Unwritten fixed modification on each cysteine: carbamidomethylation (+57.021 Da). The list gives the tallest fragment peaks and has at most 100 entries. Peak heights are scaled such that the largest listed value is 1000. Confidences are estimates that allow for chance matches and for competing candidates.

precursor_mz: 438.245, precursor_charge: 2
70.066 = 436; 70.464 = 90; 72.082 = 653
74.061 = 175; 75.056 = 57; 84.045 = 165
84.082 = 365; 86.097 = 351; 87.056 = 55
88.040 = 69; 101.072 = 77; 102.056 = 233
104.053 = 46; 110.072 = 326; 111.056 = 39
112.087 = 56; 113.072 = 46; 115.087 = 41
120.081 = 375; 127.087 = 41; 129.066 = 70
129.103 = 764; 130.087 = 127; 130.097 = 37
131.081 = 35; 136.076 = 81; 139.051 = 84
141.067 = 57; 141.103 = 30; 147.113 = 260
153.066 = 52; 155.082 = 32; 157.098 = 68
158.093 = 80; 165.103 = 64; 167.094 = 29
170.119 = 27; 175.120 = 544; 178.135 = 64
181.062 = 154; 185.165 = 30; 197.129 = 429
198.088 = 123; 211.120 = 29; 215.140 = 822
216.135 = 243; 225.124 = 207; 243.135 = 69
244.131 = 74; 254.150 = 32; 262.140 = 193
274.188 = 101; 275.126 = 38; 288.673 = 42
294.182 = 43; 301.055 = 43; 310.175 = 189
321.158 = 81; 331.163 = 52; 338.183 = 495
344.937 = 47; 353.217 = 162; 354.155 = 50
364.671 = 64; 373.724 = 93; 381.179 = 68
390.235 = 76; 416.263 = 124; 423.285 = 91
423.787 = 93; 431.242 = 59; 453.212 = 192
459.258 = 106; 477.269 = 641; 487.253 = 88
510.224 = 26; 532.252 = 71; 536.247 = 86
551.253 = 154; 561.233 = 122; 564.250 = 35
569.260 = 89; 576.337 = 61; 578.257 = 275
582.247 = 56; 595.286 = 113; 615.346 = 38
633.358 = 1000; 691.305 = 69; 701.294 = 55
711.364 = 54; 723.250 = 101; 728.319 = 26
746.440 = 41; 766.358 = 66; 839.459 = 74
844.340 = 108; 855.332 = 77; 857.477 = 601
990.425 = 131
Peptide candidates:
#1 ELGVSKDK, 0.99
Modified residues: none
Formula: C37H66N10O14
Calculated monoisotopic mass: 874.4760 Da
Intensity explained: 43%
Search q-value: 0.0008
Neutral mass: 874.475 Da
Stretches of unproven order: none
Peaks accounted for: 147.113 = y1, 262.140 = y2, 390.235 = y3, 477.269 = y4, 576.337 = y5, 288.673 = y5^2, 633.358 = y6, 746.440 = y7, 373.724 = y7^2, 243.135 = b2, 129.103 = y1-18, 130.087 = y1-17, 244.131 = y2-18, 459.258 = y4-18, 615.346 = y6-18, 225.124 = b2-18, 711.364 = b7-18, 102.056 = a1, 215.140 = a2, 331.163 = internal SKD, 72.082 = imm. V, 84.045 = imm. E-18, 84.082 = imm. K-17, 86.097 = imm. L/I, 88.040 = imm. D

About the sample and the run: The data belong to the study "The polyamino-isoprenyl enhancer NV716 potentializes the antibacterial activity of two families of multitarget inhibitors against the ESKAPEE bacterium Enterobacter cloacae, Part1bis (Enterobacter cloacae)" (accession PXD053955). The biological material was derived from Enterobacter cloacae. Experimental condition: strain: ATCC 23355; material: cell lysate; extract: streptavidin enrichment of click-labelled proteins. Cleavage enzyme: trypsin. The data come from Q Exactive Plus. Charge deconvolution was applied to those fragments whose charge was readable.